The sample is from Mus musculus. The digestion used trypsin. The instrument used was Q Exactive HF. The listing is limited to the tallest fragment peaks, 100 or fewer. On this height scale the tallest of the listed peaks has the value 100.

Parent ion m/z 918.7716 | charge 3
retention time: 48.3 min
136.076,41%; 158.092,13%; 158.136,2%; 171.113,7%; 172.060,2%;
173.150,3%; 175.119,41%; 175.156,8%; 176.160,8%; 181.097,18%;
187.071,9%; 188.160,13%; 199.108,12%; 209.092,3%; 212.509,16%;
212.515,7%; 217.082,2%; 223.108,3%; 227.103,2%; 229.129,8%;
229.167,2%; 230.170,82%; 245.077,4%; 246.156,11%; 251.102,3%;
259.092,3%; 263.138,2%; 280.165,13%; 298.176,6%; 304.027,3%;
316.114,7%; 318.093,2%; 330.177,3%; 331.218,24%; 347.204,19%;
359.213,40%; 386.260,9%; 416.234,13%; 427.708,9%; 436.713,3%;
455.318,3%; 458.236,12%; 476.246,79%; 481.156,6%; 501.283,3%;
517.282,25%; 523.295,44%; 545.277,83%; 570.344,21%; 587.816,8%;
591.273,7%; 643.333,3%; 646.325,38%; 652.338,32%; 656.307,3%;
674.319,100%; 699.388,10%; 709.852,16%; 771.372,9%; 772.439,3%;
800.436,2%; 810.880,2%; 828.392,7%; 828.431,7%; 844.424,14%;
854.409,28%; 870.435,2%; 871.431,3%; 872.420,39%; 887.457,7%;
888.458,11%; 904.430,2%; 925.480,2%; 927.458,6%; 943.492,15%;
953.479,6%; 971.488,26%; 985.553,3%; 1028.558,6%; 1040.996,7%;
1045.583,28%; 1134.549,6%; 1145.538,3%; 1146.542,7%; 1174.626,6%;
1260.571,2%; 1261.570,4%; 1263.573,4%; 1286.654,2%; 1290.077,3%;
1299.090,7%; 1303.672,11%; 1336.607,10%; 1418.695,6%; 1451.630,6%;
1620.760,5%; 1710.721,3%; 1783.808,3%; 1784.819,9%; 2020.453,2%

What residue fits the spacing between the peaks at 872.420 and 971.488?
A residue mass of 99.068, that of valine (V), matches the observed gap of 99.068.

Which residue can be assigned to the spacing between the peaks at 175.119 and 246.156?
Subtraction gives 71.037, which matches the residue mass of alanine (A) (71.037).

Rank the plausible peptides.
1. (+229.16)-EGEEPTVYSDDEEPK(+229.16)DETAR [99%]

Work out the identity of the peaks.
674.319 b4; 545.277 b3; 230.170 cleaved tag; 476.246 y4; 523.295 y7^2; 136.076 immonium Y; 175.119 y1; 359.213 b1; 872.420 b6; 646.325 a4; 652.338 y9^2; 1045.583 y7; 854.409 b6-H2O; 971.488 b7; 517.282 a3; 331.218 a1; 570.344 int PK(+229.16)D; 347.204 y3; 181.097 int PT-H2O; 709.852 y10^2; 943.492 a7; 844.424 a6; 280.165 int PTV-H2O; 158.092 y1-NH3; 416.234 b2; 199.108 int PT; 458.236 y4-H2O; 1303.672 y9; 246.156 y2; 699.388 int EPK(+229.16)D; 1336.607 b10; 187.071 int GE; 771.372 b5; 587.816 y8^2; 229.129 y2-NH3; 171.113 int PT-CO; 591.273 y5; 1040.996 y16^2; 316.114 int GEE; 1028.558 y7-NH3; 298.176 int PTV; 481.156 int YSDD; 1174.626 y8; 1451.630 b11; 953.479 b7-H2O; 1134.549 b8; 1418.695 y10; 1620.760 y12; 245.077 int DE; 209.092 int EP-H2O; 643.333 y9-H2O^2; 223.108 int YS-CO; 1783.808 y13; 455.318 int PK(+229.16); 656.307 b4-H2O; 251.102 int YS; 259.092 int EE; 330.177 y3-NH3; 318.093 int SDD; 263.138 int VY; 810.880 y12^2; 217.082 int DE-CO; 800.436 int PK(+229.16)DET; 227.103 int EP

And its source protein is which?
Membrane-associated progesterone receptor component 1 (Pgrmc1, O55022), residues 173 to 192.